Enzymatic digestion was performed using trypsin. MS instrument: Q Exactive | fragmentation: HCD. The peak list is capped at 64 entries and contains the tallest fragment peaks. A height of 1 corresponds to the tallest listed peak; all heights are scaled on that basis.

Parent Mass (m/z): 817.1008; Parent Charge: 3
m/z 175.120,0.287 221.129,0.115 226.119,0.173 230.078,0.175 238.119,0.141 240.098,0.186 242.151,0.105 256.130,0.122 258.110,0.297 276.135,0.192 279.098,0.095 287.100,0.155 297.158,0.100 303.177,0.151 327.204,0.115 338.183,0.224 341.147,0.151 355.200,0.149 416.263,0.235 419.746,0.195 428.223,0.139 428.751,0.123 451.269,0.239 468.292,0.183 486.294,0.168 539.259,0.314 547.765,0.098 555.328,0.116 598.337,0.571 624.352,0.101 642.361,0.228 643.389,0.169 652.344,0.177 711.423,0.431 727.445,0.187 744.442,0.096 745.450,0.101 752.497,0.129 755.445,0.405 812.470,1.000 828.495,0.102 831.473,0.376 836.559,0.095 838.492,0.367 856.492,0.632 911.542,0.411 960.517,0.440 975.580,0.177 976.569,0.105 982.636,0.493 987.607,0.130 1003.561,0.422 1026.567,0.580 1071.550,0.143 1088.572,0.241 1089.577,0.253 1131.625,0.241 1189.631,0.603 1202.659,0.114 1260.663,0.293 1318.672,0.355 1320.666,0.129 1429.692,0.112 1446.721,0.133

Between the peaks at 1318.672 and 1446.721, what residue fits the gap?
They sit 128.049 apart, and that matches glutamine (Q) (residue mass 128.059).

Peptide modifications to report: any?
Negative.

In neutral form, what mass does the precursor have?
The value is 2448.281 Da, the product of (m/z − 1.00728) and 3.

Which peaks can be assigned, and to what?
y1 +R 175.120, y2 +Y 338.183, y3 +L 451.269, y4 +F 598.337, y5 +L 711.423, y6 +T 812.470, y7 +V 911.542, y8 +D 1026.567, y9 +Y 1189.631, y10 +E 1318.672, y11 +Q 1446.721, b4 468.292, b5 +S 555.328, b6 +S 642.361, b7 +L 755.445, b8 +T 856.492, b8^2+ 428.751, b9 +F 1003.561, b10 +Q 1131.625, b11 +E 1260.663, b6-H2O 624.352, b8-H2O^2+ 419.746, a7 727.445, a8 828.495, internal-QE-H2O 240.098, internal-QE 258.110, internal-FQ 276.135, internal-YD 279.098

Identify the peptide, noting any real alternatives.
RTPLSSLTFQEYDVTLFLYR (99%)

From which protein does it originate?
Protein trichome birefringence-like 37 (TBL37, O22960, Arabidopsis thaliana), residues 167 to 186 (not unique: other genes encoding it, 1).

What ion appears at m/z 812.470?
The peak at m/z 812.470 comes from y6, that is, the last 6 residues (TLFLYR), charge 1+.

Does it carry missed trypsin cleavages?
Yes, 1: after R1.

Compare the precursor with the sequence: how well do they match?
The error is +4.8 ppm relative to the theoretical m/z of 817.0969.